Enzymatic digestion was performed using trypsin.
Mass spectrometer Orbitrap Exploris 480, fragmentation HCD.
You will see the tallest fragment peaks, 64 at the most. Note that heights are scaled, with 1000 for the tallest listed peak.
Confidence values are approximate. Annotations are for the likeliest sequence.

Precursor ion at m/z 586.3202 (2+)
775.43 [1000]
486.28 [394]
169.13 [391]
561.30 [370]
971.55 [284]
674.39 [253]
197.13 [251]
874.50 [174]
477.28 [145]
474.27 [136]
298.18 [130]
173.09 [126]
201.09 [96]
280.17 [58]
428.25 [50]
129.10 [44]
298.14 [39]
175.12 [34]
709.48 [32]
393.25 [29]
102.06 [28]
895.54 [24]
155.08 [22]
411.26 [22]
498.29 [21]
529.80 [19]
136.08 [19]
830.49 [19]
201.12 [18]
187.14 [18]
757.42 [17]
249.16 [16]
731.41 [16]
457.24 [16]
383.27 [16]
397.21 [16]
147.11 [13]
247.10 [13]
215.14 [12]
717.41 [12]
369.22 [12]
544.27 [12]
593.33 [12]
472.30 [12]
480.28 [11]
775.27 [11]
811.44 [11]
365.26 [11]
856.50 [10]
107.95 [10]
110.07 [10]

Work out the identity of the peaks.
175.12 y1+ +R, 474.27 y4+ +PTT, 561.30 y5+ +S, 674.39 y6+ +I, 775.43 y7+ +T, 874.50 y8+ +V, 971.55 y9+ +P, 486.28 y9++, 201.09 b2+ +AE, 298.14 b3+ +P, 397.21 b4+ +V, 457.24 y4-NH3+, 544.27 y5-NH3+, 757.42 y7-H2O+, 477.28 y9-H2O++, 593.33 b6-H2O+, 173.09 a2+, 169.13 internal PV-CO, 187.14 internal TI-CO, 197.13 internal PV, 201.12 internal VT, 215.14 internal TI, 280.17 internal PVT-H2O, 298.18 internal PVT, 411.26 internal PVTI, 498.29 internal PVTIS, 102.06 immonium E

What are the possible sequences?
AEPVTISPTTR (99%)